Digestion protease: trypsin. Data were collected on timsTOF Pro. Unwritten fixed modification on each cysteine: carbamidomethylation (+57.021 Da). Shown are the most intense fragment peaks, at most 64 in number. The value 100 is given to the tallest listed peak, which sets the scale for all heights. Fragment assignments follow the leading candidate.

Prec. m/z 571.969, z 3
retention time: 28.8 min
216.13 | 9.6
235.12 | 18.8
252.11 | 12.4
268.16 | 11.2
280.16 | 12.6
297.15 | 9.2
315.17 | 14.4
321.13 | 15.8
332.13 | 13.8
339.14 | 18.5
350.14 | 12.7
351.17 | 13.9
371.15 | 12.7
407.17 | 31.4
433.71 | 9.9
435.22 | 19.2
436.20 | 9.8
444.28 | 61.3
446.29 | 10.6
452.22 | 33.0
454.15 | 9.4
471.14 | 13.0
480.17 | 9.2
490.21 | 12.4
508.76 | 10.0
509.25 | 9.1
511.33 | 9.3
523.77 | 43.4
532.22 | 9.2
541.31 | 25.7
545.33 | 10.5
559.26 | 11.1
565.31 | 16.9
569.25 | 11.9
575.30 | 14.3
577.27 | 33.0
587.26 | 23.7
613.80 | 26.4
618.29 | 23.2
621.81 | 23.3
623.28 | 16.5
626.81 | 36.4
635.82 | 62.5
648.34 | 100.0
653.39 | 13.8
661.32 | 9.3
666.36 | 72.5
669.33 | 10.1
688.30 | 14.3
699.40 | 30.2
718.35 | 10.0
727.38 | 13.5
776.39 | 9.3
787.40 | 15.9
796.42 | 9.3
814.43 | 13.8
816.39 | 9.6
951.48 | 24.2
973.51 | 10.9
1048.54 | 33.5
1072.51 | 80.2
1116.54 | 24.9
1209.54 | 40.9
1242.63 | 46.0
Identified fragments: 444.28 y(4), 545.33 y(5), 699.40 y(7), 814.43 y(8), 951.48 y(9), 1048.54 y(10), 575.30 y(11)^2, 252.11 b(2), 339.14 b(3), 452.22 b(4), 565.31 b(5), 666.36 b(6), 1072.51 b(10), 635.82 b(12)^2, 216.13 y(2)-18, 796.42 y(8)-18, 321.13 b(3)-18, 648.34 b(6)-18, 626.81 b(12)-18^2, 235.12 internal PH, 297.15 internal NSI-18, 315.17 internal NSI, 350.14 internal PHD, 407.17 internal PHDG
Putative peptide: HNSILTPHDGPTPLSK [firm, 99%]
Mods: none; Share of listed intensity explained: 53%; Bond coverage: 11 of 15; Neutral mass: 1712.885 Da